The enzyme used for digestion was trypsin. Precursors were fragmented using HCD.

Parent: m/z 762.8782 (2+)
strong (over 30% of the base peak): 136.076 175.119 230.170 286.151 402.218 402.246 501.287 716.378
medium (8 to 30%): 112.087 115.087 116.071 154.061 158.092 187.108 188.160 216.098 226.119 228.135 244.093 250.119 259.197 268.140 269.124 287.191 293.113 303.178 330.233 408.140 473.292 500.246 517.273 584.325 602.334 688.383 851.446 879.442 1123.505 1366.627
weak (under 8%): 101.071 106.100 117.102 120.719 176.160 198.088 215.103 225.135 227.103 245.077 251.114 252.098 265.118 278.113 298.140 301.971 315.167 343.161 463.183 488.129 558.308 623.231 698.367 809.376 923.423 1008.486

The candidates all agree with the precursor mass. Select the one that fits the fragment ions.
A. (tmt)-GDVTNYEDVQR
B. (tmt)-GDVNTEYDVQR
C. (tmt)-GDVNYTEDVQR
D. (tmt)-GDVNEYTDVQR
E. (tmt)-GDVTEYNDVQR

(tmt)-GDVTNYEDVQR (A). Tally of matched b and y ions: 14 for A, 11 for B, 10 for C, 9 for D and 11 for E.

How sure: 99%
Ion assignments:
402.22	b2
175.12	y1
402.25	y3
136.08	imm(Y)
716.38	b5
501.29	b3
230.17	tag ion
286.15	y2-NH3
602.33	b4
408.14	int(YED)
216.10	int(TN)
517.27	y4
187.11	int(DV-CO)
1123.51	b8
158.09	y1-NH3
303.18	y2
851.45	a6
112.09	imm(R-NH3)
584.33	b4-H2O
250.12	int(NY-CO)
287.19	b1
688.38	a5
879.44	b6
473.29	a3
293.11	int(YE)
259.20	a1
228.14	int(VQ)
500.25	y4-NH3
1008.49	b7
315.17	int(VTN)
215.10	int(DV)
101.07	imm(Q)
278.11	int(NY)
245.08	int(ED)
265.12	int(YE-CO)
698.37	b5-H2O
923.42	y7
343.16	int(DVQ)
809.38	y6
198.09	int(TN-H2O)